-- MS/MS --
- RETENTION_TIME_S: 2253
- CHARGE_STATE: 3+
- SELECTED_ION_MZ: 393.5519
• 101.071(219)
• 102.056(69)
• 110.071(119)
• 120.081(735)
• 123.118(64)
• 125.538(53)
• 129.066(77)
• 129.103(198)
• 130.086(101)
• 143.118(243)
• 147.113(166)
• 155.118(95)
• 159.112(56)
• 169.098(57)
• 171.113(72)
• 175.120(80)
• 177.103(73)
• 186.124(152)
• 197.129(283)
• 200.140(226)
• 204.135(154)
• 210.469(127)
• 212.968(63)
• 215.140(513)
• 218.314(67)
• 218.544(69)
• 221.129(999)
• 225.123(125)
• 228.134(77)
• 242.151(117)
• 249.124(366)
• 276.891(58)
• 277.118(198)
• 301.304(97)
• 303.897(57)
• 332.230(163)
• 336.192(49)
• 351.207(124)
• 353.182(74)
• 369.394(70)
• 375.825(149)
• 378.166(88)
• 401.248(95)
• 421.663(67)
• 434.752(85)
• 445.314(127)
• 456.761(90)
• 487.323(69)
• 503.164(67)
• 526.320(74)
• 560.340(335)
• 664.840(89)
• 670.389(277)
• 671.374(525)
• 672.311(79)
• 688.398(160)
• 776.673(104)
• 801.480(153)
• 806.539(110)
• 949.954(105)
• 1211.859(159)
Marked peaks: 147.11: y1+ +K | 332.23: y2+ +K(+57.02) | 445.31: y3+ +L | 560.34: y4+ +D | 688.40: y5+ +Q | 801.48: y6+ +I | 401.25: y6++ | 249.12: b2+ +TF | 378.17: b3+ +E | 129.10: y1-H2O+ | 130.09: y1-NH3+ | 670.39: y5-H2O+ | 671.37: y5-NH3+ | 336.19: y5-NH3++ | 456.76: y7-H2O++ | 221.13: a2+ | 242.15: IQ internal | 277.12: FE internal | 101.07: Imm-Q | 102.06: Imm-E | 120.08: Imm-F
Peptide candidates:
* TFEIQDLK(+57.02)K - likely, 75%
* something else - long shot, 25%
Neutral mass: 1177.634 Da

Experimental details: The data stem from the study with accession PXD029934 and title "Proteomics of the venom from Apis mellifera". The sample is from Apis mellifera. Conditions of this sample: material: crude venom. The digesting enzyme was trypsin. Instrument of acquisition: Q Exactive HF-X.